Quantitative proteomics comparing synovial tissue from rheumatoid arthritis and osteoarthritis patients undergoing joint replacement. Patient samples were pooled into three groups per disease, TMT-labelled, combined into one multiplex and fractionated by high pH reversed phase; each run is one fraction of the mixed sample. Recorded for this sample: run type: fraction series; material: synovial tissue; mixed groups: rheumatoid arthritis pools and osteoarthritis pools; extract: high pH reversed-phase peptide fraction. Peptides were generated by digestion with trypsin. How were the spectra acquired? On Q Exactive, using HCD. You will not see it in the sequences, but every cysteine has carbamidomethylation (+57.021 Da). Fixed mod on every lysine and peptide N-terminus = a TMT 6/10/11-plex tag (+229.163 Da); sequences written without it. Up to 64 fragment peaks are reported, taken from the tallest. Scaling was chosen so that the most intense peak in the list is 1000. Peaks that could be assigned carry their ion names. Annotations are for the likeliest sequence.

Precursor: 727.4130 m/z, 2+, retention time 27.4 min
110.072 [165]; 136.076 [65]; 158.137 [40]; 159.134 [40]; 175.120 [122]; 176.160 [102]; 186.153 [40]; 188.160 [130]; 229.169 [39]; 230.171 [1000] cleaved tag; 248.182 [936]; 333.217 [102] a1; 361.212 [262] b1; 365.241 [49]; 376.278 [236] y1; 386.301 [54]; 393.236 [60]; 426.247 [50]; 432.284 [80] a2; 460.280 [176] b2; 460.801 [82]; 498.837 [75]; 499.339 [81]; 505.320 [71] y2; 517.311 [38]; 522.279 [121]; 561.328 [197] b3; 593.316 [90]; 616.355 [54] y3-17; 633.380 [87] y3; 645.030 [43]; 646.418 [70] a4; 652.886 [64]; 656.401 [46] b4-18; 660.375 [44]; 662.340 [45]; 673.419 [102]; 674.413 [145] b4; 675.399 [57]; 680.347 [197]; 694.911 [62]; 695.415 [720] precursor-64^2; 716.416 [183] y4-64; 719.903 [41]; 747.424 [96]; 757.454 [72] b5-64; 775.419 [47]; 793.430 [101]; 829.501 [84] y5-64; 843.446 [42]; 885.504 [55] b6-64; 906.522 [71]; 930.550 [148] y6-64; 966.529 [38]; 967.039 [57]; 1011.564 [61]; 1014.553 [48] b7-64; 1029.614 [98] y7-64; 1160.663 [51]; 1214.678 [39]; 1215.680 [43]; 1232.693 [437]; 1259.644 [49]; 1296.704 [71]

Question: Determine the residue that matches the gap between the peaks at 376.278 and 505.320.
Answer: A gap of 129.042 fits glutamate (E), residue mass 129.043.

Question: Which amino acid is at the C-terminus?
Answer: It is lysine (K).

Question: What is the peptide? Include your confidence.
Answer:
1. MVTLM[+15.9949]QEK, confident, 99%